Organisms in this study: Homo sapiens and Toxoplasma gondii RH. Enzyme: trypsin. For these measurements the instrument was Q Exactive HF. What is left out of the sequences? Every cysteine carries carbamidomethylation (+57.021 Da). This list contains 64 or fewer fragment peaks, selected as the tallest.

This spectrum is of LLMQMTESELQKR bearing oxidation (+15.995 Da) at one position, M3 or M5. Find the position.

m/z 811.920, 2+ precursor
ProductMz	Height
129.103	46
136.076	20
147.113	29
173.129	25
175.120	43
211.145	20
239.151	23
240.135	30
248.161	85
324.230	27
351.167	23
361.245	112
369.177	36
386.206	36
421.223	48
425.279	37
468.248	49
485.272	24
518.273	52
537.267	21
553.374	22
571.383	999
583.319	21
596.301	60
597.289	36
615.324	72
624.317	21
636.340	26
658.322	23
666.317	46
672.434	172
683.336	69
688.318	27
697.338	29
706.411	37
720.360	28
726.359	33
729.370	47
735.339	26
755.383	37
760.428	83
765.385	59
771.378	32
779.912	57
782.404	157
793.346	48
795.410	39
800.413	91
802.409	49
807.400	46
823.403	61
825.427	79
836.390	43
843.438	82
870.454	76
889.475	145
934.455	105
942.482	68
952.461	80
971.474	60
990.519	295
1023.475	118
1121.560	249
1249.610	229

The modified residue is M3: LLM[+15.9949]QMTESELQKR. M3 accounts for y9 at 1121.560 and y10 at 1249.610, which M5 cannot do.

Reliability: almost certain, 99%
Matched peaks: 175.120 is y1, 760.428 is y6, 889.475 is y7, 990.519 is y8, 1121.560 is y9, 1249.610 is y10, 755.383 is y12²⁺, 779.912 is parent-CH4SO²⁺